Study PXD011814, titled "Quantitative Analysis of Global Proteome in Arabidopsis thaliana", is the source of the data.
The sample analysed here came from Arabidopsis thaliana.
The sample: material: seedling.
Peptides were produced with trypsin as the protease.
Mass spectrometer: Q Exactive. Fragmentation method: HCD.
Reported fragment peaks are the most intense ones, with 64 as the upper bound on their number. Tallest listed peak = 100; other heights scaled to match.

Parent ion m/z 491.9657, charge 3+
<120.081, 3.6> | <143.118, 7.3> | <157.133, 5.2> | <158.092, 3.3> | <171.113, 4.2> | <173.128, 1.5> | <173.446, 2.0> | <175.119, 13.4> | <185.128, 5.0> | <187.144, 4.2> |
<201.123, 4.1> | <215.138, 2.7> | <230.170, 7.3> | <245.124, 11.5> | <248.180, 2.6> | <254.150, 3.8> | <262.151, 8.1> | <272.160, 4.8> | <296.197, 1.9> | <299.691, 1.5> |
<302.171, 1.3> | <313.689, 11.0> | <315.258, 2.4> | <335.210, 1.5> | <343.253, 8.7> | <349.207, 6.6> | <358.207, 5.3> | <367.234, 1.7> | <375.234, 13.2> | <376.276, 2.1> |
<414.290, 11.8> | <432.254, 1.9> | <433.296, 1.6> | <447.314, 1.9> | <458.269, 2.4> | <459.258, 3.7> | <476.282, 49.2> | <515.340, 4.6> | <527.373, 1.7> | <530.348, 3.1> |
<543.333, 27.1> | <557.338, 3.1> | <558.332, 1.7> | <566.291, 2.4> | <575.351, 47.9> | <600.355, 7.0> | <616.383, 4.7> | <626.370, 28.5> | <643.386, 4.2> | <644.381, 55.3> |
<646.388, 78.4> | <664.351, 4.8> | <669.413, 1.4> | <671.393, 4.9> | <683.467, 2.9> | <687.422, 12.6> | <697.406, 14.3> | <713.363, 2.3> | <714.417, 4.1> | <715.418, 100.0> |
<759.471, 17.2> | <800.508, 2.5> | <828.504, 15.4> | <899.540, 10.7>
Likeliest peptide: [+229.1629]-LAETAIAVTLSR, firm
Mass error: -0.9 ppm | Backbone bonds with an ion: 11 of 11 | Order not fixed by the main ion series: none
Matched peaks:
<120.081, 3.6> <unassigned> | <143.118, 7.3> <internal AV-CO> | <157.133, 5.2> <internal AI-CO> | <158.092, 3.3> <y1-NH3> | <171.113, 4.2> <internal AV> | <173.128, 1.5> <internal VT-CO> | <173.446, 2.0> <unassigned> | <175.119, 13.4> <y1> | <185.128, 5.0> <internal AI> | <187.144, 4.2> <internal TL-CO> |
<201.123, 4.1> <internal VT> | <215.138, 2.7> <internal TL> | <230.170, 7.3> <cleaved tag> | <245.124, 11.5> <y2-NH3> | <248.180, 2.6> <unassigned> | <254.150, 3.8> <internal AVT-H2O> | <262.151, 8.1> <y2> | <272.160, 4.8> <internal AVT> | <296.197, 1.9> <unassigned> | <299.691, 1.5> <unassigned> |
<302.171, 1.3> <internal TLS> | <313.689, 11.0> <unassigned> | <315.258, 2.4> <a1> | <335.210, 1.5> <unassigned> | <343.253, 8.7> <b1> | <349.207, 6.6> <unassigned> | <358.207, 5.3> <y3-NH3> | <367.234, 1.7> <unassigned> | <375.234, 13.2> <y3> | <376.276, 2.1> <unassigned> |
<414.290, 11.8> <b2> | <432.254, 1.9> <unassigned> | <433.296, 1.6> <unassigned> | <447.314, 1.9> <unassigned> | <458.269, 2.4> <y4-H2O> | <459.258, 3.7> <y4-NH3> | <476.282, 49.2> <y4> | <515.340, 4.6> <a3> | <527.373, 1.7> <unassigned> | <530.348, 3.1> <unassigned> |
<543.333, 27.1> <b3> | <557.338, 3.1> <y5-H2O> | <558.332, 1.7> <unassigned> | <566.291, 2.4> <unassigned> | <575.351, 47.9> <y5> | <600.355, 7.0> <unassigned> | <616.383, 4.7> <a4> | <626.370, 28.5> <b4-H2O> | <643.386, 4.2> <unassigned> | <644.381, 55.3> <b4> |
<646.388, 78.4> <y6> | <664.351, 4.8> <unassigned> | <669.413, 1.4> <unassigned> | <671.393, 4.9> <unassigned> | <683.467, 2.9> <unassigned> | <687.422, 12.6> <a5> | <697.406, 14.3> <b5-H2O> | <713.363, 2.3> <unassigned> | <714.417, 4.1> <unassigned> | <715.418, 100.0> <b5> |
<759.471, 17.2> <y7> | <800.508, 2.5> <a6> | <828.504, 15.4> <b6> | <899.540, 10.7> <b7>